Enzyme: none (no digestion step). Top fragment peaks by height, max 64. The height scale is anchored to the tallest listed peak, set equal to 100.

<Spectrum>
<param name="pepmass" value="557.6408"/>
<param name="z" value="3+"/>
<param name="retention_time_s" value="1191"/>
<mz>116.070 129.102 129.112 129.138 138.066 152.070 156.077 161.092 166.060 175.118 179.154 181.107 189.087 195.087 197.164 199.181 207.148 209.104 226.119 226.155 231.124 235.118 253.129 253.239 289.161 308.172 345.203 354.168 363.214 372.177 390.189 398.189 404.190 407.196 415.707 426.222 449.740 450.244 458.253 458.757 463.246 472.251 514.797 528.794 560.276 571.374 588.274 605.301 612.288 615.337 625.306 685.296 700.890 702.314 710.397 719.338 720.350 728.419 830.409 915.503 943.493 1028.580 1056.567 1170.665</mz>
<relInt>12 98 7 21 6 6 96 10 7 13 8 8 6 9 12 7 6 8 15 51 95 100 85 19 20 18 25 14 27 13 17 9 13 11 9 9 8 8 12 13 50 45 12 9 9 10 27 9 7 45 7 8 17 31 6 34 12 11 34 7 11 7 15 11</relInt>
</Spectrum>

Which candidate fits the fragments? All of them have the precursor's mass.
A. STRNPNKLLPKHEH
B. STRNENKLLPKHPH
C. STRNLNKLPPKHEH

The answer is STRNENKLLPKHPH, option B. The number of matched b and y ions is 2 for A, 15 for B and 2 for C.

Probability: 99%
Fragment annotation:
156.077: y1
253.129: y2
390.189: y3
615.337: y5
308.172: y5++
728.419: y6
189.087: b2
588.274: b5
702.314: b6
830.409: b7
415.707: b7++
943.493: b8
472.251: b8++
1056.567: b9
528.794: b9++
138.066: y1-H2O
235.118: y2-H2O
372.177: y3-H2O
685.296: b6-NH3
407.196: b7-NH3++
463.246: b8-H2O++
700.890: b12-H2O++
161.092: a2
560.276: a5
915.503: a8
1028.580: a9
226.155: internal PK
363.214: internal PKH
129.112: imm. R